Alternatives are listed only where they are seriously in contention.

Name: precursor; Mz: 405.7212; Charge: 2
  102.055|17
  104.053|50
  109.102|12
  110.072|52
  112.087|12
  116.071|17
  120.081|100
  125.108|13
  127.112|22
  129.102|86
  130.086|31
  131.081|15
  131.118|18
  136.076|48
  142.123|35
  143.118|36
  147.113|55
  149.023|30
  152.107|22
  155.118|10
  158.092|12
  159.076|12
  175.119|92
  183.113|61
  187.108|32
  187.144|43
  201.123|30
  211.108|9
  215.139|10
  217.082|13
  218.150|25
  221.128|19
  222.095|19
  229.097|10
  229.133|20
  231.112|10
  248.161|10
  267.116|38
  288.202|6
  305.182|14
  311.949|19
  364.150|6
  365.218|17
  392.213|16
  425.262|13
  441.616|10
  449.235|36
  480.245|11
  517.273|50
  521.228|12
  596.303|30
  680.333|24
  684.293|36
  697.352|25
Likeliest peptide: LTFGSGTK
Confidence: very strong
Mods: none
Monoisotopic mass: 809.4283 Da
Error: -0.6 ppm
Bond coverage: 7 of 7
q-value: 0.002
From protein: Anti-F4/80 kappa light chain variable region (A0A142BM04)
Protein positions: 127-134
Protein's organism: Rattus norvegicus
Peak identities: {"immonium F": 120.08, "y1-H2O+": 129.10, "y1+": 147.11, "a2+": 187.14, "y5+": 449.24, "y1-NH3+": 130.09, "y6+": 596.30, "y7+": 697.35, "y4+": 392.21, "y3+": 305.18, "b2+": 215.14, "y2+": 248.16}

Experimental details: Sample source (organism): Rattus norvegicus. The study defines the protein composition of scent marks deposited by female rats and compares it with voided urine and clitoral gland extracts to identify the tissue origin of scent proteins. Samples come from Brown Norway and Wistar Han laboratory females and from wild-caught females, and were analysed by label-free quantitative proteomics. Sample conditions: method: nanoLC-MS/MS, data-dependent acquisition, label-free. Digestion was done with trypsin.